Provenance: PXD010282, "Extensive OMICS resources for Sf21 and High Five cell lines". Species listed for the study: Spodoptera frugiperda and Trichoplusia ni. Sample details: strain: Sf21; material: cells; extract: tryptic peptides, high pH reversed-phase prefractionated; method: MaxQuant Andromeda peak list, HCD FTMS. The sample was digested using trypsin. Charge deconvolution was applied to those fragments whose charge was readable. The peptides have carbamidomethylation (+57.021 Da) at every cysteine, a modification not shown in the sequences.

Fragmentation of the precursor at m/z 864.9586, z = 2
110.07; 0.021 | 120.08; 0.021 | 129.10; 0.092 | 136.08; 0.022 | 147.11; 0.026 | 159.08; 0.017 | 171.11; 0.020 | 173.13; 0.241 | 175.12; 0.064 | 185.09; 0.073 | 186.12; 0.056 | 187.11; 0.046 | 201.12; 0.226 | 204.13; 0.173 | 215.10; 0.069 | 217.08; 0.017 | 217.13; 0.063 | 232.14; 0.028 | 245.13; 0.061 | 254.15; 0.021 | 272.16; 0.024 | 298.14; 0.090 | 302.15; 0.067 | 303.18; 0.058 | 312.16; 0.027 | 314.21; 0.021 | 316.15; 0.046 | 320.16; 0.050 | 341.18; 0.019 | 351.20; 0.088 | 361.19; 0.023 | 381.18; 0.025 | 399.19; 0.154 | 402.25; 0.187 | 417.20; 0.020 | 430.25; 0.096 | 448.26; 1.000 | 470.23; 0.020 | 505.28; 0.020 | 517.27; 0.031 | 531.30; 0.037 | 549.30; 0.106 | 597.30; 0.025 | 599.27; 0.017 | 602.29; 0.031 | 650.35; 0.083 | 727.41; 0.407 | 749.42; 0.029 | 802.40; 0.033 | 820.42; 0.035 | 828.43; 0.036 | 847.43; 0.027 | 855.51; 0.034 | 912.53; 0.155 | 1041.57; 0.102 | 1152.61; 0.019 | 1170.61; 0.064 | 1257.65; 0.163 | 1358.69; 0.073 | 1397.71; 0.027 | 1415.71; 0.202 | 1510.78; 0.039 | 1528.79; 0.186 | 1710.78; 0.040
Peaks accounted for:
  175.12 y1
  232.14 y2
  303.18 y3
  402.25 y4
  517.27 y5
  727.41 y7
  855.51 y8
  912.53 y9
  1041.57 y10
  1170.61 y11
  1257.65 y12
  1358.69 y13
  1415.71 y14
  1528.79 y15
  201.12 b2
  314.21 b3
  448.26 y9-NH3²⁺
  1152.61 y11-H2O
  1397.71 y14-H2O
  1510.78 y15-H2O
  173.13 a2
  159.08 internal-GT
  171.11 internal-LG
  186.12 internal-GK
  187.11 internal-DV-CO
  215.10 internal-DV
  217.08 internal-SE
  254.15 internal-LGT-H2O
  272.16 internal-LGT
Top candidate: TVLGTSEEGKPLDVAGR (prob. 99%)
Modified residues: none
Theoretical neutral mass: 1727.9054 Da
Mass error: -1.6 ppm
Intensity explained: 67%
Backbone bonds with an ion: 14 of 16
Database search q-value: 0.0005
Precursor neutral mass: 1727.903 Da
Residues whose order the peaks leave open: T1-V2, P11-L12